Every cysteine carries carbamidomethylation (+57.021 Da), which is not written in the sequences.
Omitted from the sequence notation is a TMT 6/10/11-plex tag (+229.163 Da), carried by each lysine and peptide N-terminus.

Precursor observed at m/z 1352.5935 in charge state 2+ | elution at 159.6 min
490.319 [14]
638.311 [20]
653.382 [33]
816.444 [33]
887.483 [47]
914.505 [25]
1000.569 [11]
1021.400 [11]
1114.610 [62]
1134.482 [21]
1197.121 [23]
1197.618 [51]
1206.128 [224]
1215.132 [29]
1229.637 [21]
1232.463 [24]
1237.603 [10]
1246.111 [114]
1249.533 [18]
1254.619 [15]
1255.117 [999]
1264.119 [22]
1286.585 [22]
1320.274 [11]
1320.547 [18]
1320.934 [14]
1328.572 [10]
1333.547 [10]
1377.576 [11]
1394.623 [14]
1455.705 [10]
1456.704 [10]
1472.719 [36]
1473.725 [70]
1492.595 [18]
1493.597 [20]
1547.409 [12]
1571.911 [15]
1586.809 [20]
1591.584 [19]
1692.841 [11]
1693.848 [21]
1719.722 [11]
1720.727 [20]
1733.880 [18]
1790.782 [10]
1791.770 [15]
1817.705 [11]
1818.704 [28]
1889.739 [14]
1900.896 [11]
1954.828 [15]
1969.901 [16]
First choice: S(ph)IQS(ph)S(ph)FINEDNIAYYNK
Confidence in the match: 0.95
Elemental formula: C105[13C]8H175N24[15N]2O44P3
Bond coverage: 9 of 16
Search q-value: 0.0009
Species: Plasmodium falciparum
Precursor neutral mass: 2703.172 Da
Peak annotations:
mz,ion
490.319,y_2+
638.311,b_3+
653.382,y_3+
816.444,y_4+
887.483,y_5+
1000.569,y_6+
1021.400,b_6-H3PO4+
1114.610,y_7+
1134.482,b_7-H3PO4+
1229.637,y_8+
1232.463,b_7+
1377.576,b_9-H3PO4+
1455.705,y_10-NH3+
1456.704,y_10-NH3+ isotope
1472.719,y_10+
1492.595,b_10-H3PO4+
1493.597,b_10-H3PO4+ isotope
1719.722,b_12-H3PO4+
1720.727,b_12-H3PO4+ isotope
1817.705,b_12+

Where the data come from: Sample source (organism): Plasmodium falciparum 3D7. The sample: strain: 3D7 DiCre PP7-HA:loxP; material: schizonts (saponin-lysed parasite pellet); medium: RPMI 1640 with Albumax II in human erythrocytes; extract: SMOAC phosphopeptide enrichment, basic reversed-phase fractionation; tmt channels: vehicle (DMSO) vs rapamycin-induced PP7 disruption, 5 each; fraction: fraction 4. The digestion used trypsin. Recorded with CID fragmentation (instrument: Orbitrap Eclipse).